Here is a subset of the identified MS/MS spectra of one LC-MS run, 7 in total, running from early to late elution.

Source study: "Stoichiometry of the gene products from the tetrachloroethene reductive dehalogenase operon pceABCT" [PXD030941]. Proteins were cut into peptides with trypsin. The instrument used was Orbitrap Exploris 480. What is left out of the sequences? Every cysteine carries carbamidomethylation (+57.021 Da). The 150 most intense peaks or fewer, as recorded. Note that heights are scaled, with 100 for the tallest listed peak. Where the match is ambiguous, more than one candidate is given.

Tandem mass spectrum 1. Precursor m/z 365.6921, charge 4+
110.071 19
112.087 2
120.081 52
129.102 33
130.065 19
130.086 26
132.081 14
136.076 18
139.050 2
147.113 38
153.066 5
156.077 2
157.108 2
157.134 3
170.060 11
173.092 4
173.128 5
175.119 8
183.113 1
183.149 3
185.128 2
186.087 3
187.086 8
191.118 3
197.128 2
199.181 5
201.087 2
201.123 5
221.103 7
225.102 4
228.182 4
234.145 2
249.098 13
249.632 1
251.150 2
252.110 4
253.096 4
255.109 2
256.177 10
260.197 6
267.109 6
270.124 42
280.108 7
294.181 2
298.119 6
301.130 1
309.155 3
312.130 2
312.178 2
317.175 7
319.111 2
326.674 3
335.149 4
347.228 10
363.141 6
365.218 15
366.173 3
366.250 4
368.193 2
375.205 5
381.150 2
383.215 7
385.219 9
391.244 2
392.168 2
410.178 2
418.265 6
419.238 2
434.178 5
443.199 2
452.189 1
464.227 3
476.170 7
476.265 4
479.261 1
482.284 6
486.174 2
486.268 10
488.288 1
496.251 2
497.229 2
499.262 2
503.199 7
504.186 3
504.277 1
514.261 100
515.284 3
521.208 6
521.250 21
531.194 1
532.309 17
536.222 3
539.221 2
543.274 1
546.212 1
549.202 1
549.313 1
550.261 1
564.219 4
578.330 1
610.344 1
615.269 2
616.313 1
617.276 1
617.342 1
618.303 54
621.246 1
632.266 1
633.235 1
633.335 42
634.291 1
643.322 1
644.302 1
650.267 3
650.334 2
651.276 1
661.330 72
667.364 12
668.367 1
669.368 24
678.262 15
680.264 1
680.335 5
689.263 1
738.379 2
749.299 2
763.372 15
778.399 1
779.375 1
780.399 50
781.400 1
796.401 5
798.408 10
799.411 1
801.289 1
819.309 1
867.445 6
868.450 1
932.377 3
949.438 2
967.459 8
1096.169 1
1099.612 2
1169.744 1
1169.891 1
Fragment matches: 110.071 immonium H, 112.087 immonium R-NH3, 120.081 b2-NH3^2, 129.102 y1-H2O, 130.086 y1-NH3, 136.076 immonium Y, 147.113 y1, 228.182 a2, 256.177 b2, 312.130 internal SSH, 375.205 y3, 391.244 a3, 419.238 b3, 476.265 b4, 488.288 y4, 521.250 y10^2, 543.274 b10^2, 643.322 b6-H2O, 644.302 b6-NH3, 661.330 b6, 967.459 y9-NH3
Likeliest peptide: RVYGGQSSHIPMK
Estimated probability: 0.90
Molecular formula: C63H102N20O18S; Error: -0.6 ppm; Cleavages seen: 7 of 12; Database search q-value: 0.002; Observed mass: 1458.739 Da

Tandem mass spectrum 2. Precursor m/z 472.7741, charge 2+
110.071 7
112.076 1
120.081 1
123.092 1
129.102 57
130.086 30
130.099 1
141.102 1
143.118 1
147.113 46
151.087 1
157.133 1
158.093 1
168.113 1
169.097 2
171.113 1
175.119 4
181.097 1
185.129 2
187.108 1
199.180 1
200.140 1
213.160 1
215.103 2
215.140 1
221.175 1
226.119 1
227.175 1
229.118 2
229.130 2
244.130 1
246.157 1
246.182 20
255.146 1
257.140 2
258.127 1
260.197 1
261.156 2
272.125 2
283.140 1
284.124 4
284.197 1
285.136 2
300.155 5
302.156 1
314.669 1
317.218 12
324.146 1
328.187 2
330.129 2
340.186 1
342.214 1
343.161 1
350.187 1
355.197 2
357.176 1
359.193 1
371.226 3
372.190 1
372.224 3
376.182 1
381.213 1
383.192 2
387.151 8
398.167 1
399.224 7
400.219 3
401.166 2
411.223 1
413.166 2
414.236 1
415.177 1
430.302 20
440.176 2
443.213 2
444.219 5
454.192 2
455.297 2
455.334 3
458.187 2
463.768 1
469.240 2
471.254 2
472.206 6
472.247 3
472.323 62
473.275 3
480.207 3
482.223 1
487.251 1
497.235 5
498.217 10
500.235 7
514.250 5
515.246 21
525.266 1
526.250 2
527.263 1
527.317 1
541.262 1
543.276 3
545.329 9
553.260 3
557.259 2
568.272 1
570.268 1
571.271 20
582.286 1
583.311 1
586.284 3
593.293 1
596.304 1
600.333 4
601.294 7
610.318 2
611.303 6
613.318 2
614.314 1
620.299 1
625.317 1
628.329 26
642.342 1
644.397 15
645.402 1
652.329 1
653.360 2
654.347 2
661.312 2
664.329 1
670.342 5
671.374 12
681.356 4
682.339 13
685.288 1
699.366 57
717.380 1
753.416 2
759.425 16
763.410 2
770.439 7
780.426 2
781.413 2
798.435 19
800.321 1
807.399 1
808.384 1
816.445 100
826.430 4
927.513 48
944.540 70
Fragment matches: 129.102 y1-H2O, 130.086 y1-NH3, 143.118 internal AV-CO, 147.113 y1, 157.133 internal LA-CO, 168.113 b2-H2O, 169.097 b2-NH3, 171.113 internal AV, 185.129 internal LA, 187.108 internal DV-CO, 215.103 internal DV, 229.118 internal DL, 246.182 y2, 258.127 b5^2, 272.125 internal GDV, 283.140 b3-H2O, 284.124 b3-NH3, 284.197 internal LAV, 300.155 internal DLA, 314.669 b6^2, 317.218 y3, 328.187 internal VDL, 330.129 internal DVD, 350.187 b7^2, 372.224 a4, 383.192 b4-NH3, 387.151 internal GDVD, 399.224 internal VDLA, 400.219 b4, 430.302 y4, 443.213 internal DVDL, 463.768 precursor-H2O^2, 487.251 a5, 497.235 b5-H2O, 498.217 b5-NH3, 515.246 b5, 527.317 y5-H2O, 545.329 y5, 600.333 a6, 610.318 b6-H2O, 611.303 b6-NH3, 628.329 b6, 644.397 y6, 645.402 y6 iso1, 671.374 a7, 681.356 b7-H2O, 682.339 b7-NH3, 699.366 b7, 759.425 y7, 770.439 a8, 780.426 b8-H2O, 781.413 b8-NH3, 798.435 b8, 816.445 y8, 944.540 precursor
Likeliest peptide: KGDVDLAVK
Estimated probability: 0.99
Molecular formula: C41H73N11O14; Error: -0.2 ppm; Cleavages seen: 8 of 8; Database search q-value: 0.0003; Observed mass: 943.534 Da
Likely co-fragmented peptide: HFGIDDNK (2+), giving 261.156 y2, 285.136 b2, 376.182 y3, 570.268 b5, 661.312 y6, 808.384 y7

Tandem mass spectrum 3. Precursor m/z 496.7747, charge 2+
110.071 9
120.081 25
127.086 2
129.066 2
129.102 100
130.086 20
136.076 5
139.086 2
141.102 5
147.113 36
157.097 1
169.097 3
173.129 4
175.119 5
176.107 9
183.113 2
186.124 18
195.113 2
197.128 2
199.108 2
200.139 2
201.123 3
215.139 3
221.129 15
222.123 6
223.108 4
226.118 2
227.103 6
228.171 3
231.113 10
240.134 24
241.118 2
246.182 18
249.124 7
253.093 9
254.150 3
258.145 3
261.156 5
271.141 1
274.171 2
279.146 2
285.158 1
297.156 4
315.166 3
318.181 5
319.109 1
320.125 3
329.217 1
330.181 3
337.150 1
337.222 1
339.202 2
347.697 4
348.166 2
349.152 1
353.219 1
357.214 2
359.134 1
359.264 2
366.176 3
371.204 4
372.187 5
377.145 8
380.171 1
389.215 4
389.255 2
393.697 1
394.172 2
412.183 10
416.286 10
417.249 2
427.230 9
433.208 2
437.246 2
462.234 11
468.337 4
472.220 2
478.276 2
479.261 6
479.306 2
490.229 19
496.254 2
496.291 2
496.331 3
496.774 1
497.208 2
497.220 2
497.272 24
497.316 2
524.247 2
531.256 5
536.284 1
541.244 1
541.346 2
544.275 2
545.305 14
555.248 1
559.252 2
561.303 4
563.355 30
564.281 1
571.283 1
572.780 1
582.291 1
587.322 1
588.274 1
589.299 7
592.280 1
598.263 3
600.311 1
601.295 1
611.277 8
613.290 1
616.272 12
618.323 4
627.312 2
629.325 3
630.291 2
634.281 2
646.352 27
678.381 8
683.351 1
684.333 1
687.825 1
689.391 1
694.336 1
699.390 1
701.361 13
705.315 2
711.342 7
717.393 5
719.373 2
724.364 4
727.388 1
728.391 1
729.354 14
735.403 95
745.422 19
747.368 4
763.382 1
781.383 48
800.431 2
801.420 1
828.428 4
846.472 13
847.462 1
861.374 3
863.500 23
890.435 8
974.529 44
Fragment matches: 120.081 immonium F, 129.102 y1-H2O, 130.086 y1-NH3, 147.113 y1, 228.171 y2-H2O, 240.134 b2-H2O, 241.118 b2-NH3, 246.182 y2, 258.145 b2, 297.156 b3-H2O, 315.166 b3, 318.181 internal FGL, 320.125 internal GDF, 359.264 y3, 377.145 internal GDFG, 412.183 b4-H2O, 416.286 y4, 417.249 internal FGLV, 433.208 internal DFGL, 496.774 precursor^2, 559.252 b5-H2O, 563.355 y5, 616.272 b6-H2O, 634.281 b6, 678.381 y6, 717.393 y7-H2O, 719.373 a7, 729.354 b7-H2O, 735.403 y7, 747.368 b7, 828.428 b8-H2O, 846.472 y8-NH3, 863.500 y8
Likeliest peptide: EKGDFGLVK
Estimated probability: 0.99
Molecular formula: C45H73N11O14; Error: +1.0 ppm; Cleavages seen: 8 of 8; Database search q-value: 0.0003; Observed mass: 991.535 Da

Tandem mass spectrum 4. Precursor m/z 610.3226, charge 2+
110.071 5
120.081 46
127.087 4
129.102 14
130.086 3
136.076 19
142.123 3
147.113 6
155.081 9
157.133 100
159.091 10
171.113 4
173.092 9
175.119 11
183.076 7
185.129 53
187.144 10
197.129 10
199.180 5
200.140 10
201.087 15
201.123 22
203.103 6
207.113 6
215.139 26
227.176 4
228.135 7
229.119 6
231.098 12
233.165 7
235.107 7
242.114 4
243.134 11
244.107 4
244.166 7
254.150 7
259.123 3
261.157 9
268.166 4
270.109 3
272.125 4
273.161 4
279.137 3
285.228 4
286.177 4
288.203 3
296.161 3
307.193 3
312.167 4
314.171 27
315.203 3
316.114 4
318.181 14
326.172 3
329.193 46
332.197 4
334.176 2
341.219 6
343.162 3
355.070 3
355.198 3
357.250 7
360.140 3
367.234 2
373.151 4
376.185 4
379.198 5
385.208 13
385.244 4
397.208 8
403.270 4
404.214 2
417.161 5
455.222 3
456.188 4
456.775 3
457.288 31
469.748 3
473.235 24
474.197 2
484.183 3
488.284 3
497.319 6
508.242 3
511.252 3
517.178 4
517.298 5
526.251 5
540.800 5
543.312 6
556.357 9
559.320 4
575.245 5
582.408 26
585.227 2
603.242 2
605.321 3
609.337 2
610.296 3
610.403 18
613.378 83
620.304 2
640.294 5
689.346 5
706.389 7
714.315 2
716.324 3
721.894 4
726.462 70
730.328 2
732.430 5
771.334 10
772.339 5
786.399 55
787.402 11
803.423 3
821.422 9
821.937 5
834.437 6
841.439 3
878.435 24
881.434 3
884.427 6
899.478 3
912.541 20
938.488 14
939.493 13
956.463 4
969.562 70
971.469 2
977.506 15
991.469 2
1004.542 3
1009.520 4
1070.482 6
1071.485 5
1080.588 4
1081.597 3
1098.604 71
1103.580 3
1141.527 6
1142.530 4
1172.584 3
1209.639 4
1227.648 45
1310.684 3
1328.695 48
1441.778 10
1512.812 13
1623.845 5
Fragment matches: 120.081 immonium F, 175.119 y1, 215.139 a2, 243.134 b2, 288.203 y2, 488.284 y4, 559.320 y5, 706.389 y6, 821.422 y7, 878.435 y8, 977.506 y9
Likeliest peptide: ELVGDFAAEIR
Estimated probability: 0.90
Molecular formula: C54H86N14O18; Error: +5.1 ppm; Cleavages seen: 8 of 10; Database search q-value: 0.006; Observed mass: 1218.631 Da
Likely co-fragmented peptide: AIEALTEEGWLGVKPGR (3+), giving 185.129 b2, 314.171 b3, 329.193 y3, 385.208 b4, 457.288 y4, 556.357 y5, 613.378 y6, 726.462 y7, 912.541 y8, 969.562 y9, 1098.604 y10, 1227.648 y11, 1328.695 y12, 1441.778 y13, 1512.812 y14

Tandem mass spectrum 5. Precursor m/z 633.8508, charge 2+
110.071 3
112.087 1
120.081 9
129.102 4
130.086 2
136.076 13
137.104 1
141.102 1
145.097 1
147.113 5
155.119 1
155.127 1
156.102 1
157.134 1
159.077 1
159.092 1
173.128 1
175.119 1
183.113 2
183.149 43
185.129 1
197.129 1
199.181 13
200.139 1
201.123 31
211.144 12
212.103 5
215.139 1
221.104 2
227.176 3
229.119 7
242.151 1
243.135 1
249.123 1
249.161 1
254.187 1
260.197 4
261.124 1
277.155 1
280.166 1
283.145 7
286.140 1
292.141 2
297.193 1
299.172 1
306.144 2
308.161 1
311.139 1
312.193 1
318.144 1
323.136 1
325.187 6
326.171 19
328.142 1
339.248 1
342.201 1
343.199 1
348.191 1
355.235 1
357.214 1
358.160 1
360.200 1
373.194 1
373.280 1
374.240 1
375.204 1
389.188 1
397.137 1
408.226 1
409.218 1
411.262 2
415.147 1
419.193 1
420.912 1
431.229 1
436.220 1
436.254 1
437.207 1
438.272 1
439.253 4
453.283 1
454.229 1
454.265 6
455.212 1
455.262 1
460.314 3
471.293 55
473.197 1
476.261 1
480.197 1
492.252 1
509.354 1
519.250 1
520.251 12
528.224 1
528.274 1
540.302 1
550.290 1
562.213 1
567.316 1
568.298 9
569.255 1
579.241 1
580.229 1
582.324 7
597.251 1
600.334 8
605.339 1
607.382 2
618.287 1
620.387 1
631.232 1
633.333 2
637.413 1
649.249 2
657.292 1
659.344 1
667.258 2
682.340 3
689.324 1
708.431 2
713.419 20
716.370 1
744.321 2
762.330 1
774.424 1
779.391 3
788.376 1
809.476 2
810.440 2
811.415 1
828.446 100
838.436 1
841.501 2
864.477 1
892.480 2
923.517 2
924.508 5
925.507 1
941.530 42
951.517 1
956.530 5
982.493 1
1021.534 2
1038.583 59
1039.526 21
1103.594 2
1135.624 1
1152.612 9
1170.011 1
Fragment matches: 129.102 y1-H2O, 130.086 y1-NH3, 147.113 y1, 183.149 internal LP-CO, 201.123 a2, 211.144 internal LP, 212.103 internal PN, 215.139 internal LE-CO, 229.119 b2, 243.135 internal LE, 260.197 y2, 308.161 b3-H2O, 325.187 internal PNL, 326.171 b3, 342.201 internal IDL, 357.214 y6^2, 358.160 internal DLE, 374.240 y3, 411.262 a4, 439.253 b4, 453.283 y4-H2O, 454.229 internal LEPN, 454.265 y4-NH3, 455.212 internal DLEP, 471.293 y4, 568.298 internal PIDLE, 582.324 y5-H2O, 600.334 y5, 713.419 y6, 810.440 y7-H2O, 811.415 y7-NH3, 828.446 y7, 923.517 y8-H2O, 924.508 y8-NH3, 925.507 y8-NH3 iso1, 941.530 y8, 1038.583 y9
Likeliest peptide: DLPIDLEPNLK
Estimated probability: 0.99
Molecular formula: C57H95N13O19; Error: +0.3 ppm; Cleavages seen: 9 of 10; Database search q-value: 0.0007; Observed mass: 1265.687 Da

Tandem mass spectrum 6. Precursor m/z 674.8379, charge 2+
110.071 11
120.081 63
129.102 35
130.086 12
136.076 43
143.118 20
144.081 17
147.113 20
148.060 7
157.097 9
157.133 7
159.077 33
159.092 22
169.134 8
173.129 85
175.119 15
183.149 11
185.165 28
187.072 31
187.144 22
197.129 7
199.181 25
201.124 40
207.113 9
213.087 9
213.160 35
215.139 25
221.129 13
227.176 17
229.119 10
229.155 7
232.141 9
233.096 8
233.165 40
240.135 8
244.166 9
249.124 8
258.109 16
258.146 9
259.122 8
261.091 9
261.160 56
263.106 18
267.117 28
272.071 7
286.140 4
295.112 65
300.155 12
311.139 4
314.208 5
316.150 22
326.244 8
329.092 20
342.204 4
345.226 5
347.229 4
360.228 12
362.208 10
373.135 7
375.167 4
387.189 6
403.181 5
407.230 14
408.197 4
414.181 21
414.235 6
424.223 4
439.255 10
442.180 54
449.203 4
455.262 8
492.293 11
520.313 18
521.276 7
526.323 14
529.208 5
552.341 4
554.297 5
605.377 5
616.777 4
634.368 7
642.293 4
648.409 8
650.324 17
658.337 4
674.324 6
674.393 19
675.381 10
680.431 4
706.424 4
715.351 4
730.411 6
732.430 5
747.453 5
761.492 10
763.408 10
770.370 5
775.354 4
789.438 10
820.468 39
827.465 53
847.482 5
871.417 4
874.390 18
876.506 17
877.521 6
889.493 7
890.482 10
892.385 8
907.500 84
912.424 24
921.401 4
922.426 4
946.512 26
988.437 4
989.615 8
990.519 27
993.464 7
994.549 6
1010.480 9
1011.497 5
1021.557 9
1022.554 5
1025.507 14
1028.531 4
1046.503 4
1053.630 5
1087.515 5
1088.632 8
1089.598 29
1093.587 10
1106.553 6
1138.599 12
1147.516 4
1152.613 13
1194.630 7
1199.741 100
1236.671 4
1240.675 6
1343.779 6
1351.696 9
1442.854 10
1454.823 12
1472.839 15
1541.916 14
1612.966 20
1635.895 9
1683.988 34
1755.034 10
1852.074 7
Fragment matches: 120.081 immonium F, 175.119 y1, 232.141 y2, 272.071 b2, 329.092 b3, 345.226 y3, 414.181 a4, 442.180 b4, 492.293 y4, 529.208 b5, 605.377 y5, 706.424 y6, 820.468 y8, 889.493 y9-H2O, 890.482 y9-NH3, 907.500 y9
Likeliest peptide: [-17.0265]-QCGISGGTIFLGR
Estimated probability: 0.99
Molecular formula: C58H93N17O18S; Error: +0.5 ppm; Cleavages seen: 10 of 12; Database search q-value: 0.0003; Observed mass: 1347.661 Da

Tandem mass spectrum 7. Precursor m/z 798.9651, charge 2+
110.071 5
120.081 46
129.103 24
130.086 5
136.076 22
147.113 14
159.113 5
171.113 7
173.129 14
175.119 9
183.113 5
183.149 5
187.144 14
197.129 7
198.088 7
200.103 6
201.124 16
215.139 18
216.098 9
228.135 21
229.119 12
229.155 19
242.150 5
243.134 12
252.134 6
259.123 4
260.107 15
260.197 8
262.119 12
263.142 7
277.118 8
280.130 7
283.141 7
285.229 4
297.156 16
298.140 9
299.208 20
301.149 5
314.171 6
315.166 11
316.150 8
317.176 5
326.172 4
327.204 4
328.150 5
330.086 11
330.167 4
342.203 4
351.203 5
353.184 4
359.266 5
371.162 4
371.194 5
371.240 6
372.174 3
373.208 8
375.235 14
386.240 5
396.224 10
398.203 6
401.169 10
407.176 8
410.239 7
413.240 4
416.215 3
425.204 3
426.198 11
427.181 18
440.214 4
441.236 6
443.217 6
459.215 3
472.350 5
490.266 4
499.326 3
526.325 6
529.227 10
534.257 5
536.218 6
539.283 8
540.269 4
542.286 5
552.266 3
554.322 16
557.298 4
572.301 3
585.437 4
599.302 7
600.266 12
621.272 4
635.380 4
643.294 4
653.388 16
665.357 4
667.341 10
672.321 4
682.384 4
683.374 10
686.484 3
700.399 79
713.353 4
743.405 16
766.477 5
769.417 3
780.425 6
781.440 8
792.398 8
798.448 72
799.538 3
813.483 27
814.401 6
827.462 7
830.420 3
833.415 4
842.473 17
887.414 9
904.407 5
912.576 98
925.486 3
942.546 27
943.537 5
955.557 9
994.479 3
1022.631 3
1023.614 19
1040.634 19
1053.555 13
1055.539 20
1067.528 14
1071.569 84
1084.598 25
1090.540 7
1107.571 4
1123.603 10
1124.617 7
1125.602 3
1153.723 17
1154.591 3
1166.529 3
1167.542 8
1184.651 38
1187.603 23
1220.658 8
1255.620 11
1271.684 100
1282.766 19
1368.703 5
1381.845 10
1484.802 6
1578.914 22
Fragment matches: 129.103 y1-H2O, 130.086 y1-NH3, 147.113 y1, 198.088 b2-H2O, 216.098 b2, 260.197 y2, 297.156 b3-H2O, 298.140 b3-NH3, 315.166 b3, 316.150 internal SVE, 328.150 internal PET, 342.203 internal VEL, 353.184 internal ELQ-H2O, 359.266 y3, 371.194 internal ELQ, 426.198 b4-H2O, 427.181 b4-NH3, 441.236 internal PETL, 472.350 y4, 539.283 b5-H2O, 540.269 b5-NH3, 554.322 internal PETLL, 557.298 b5, 585.437 y5, 653.388 internal PETLLV, 667.341 b6-H2O, 686.484 y6, 912.576 y8, 994.479 b9-H2O, 1022.631 y9-H2O, 1023.614 y9-NH3, 1040.634 y9, 1107.571 b10-H2O, 1153.723 y10, 1220.658 b11-H2O, 1282.766 y11, 1381.845 y12
Likeliest peptide: QSVELQPETLLVLK
Estimated probability: 0.99
Molecular formula: C72H125N17O23; Error: +1.4 ppm; Cleavages seen: 11 of 13; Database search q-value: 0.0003; Observed mass: 1595.916 Da
Likely co-fragmented peptide: IGGVSIEEIPLDSLR (2+), giving 171.113 b2, 175.119 y1, 228.135 b3, 327.204 b4, 375.235 y3, 490.266 y4, 700.399 y6, 813.483 y7, 1071.569 y9, 1184.651 y10, 1271.684 y11, 1484.802 y14